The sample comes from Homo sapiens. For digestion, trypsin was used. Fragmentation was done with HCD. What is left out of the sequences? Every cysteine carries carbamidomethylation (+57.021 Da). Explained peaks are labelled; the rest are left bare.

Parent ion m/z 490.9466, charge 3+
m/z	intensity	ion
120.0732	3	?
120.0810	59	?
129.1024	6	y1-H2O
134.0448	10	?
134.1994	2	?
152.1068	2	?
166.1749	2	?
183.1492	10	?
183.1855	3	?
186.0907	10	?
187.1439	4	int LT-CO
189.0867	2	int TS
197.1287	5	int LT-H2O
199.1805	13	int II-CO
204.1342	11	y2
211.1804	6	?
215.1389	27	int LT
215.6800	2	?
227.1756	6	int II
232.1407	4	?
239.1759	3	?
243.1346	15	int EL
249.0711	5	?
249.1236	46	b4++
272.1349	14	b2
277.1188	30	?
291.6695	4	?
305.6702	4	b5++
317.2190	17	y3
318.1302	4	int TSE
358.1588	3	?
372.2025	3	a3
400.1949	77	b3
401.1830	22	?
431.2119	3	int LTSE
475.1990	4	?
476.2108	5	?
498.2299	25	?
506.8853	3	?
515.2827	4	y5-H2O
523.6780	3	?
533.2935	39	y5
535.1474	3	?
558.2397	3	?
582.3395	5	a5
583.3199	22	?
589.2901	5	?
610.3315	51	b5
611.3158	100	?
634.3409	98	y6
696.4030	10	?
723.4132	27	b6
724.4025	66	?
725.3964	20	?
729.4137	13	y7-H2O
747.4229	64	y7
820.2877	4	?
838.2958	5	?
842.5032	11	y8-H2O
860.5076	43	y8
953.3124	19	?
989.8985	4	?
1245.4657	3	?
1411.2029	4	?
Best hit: RDQPIILTSELGK isolated at M+1
Assignment confidence: moderate
Lower-ranked matches: RDQ[+0.9840]PIILTSELGK - very weak
Either deamidation, or the instrument picked a heavier isotope.
Protein: Interleukin-36 gamma (IL36G, Q9NZH8)
Residues: 145-157
Organism: Homo sapiens